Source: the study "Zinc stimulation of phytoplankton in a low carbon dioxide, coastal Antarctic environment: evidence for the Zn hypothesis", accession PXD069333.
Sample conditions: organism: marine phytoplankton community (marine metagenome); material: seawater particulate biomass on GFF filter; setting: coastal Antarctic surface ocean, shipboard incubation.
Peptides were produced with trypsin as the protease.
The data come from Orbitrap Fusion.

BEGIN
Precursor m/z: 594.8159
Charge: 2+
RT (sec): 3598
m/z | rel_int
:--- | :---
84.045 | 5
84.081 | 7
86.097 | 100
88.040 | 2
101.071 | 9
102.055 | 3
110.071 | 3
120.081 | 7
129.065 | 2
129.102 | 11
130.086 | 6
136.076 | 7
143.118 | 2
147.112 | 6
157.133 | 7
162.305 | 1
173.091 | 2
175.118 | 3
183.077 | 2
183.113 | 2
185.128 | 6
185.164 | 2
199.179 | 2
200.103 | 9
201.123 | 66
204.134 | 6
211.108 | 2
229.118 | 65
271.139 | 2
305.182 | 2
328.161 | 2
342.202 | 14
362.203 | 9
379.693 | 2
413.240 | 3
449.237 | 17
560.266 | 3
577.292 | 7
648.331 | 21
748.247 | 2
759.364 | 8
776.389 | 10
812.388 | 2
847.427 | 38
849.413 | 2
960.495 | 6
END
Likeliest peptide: none found
Neutral mass: 1187.617 Da